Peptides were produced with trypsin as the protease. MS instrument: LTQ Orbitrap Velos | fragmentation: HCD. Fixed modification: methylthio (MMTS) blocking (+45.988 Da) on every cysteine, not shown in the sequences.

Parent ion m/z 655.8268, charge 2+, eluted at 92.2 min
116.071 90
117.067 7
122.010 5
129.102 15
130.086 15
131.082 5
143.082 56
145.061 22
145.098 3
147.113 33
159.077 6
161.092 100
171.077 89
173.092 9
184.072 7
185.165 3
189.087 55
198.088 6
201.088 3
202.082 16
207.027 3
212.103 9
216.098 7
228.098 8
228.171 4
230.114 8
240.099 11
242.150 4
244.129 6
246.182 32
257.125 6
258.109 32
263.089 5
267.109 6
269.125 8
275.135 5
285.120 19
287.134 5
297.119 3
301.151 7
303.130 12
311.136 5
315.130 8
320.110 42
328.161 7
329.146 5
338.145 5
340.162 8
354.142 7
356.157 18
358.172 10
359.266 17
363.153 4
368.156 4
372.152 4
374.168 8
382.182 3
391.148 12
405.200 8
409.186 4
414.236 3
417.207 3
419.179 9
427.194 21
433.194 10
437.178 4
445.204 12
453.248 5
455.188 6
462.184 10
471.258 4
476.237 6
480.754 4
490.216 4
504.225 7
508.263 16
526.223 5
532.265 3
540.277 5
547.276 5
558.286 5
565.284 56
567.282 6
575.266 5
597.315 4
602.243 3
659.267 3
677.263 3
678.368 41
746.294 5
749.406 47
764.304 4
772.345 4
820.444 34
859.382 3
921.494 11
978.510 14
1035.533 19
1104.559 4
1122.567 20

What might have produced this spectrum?
#1 STSGGTAALGCLVK | 99%

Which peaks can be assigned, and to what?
[(161.092, "a2"), (171.077, "b2-H2O"), (565.284, "y5"), (143.082, "int(AA)"), (189.087, "b2"), (749.406, "y7"), (320.110, "int(LGC)"), (678.368, "y6"), (820.444, "y8"), (147.113, "y1"), (258.109, "b3-H2O"), (246.182, "y2"), (145.061, "int(SG)"), (1122.567, "y12"), (1035.533, "y11"), (359.266, "y3"), (202.082, "int(SGG)"), (508.263, "y4"), (129.102, "y1-H2O"), (130.086, "y1-NH3"), (978.510, "y10"), (303.130, "int(TSGG)"), (391.148, "int(ALGC)"), (921.494, "y9"), (433.194, "int(LGCL)"), (212.103, "int(GTA-H2O)"), (419.179, "int(GCLV)"), (173.092, "int(TA)"), (230.114, "int(GTA)"), (315.130, "b4-H2O"), (216.098, "int(GGT)"), (301.151, "int(GTAA)"), (184.072, "int(SGG-H2O)"), (117.067, "int(SG-CO)"), (198.088, "int(GGT-H2O)"), (244.129, "int(TAA)"), (159.077, "int(GT)"), (287.134, "int(GGTA)"), (263.089, "int(CL)"), (131.082, "int(GT-CO)"), (1104.559, "y12-H2O"), (480.754, "y10-H2O 2+"), (242.150, "int(ALG)"), (372.152, "b5-H2O"), (228.171, "y2-H2O"), (145.098, "int(TA-CO)"), (207.027, "int(GC)")]

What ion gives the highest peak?
The peak at m/z 161.092 comes from a2, that is, the first 2 residues (ST), charge 1+, minus CO.

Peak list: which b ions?
b2.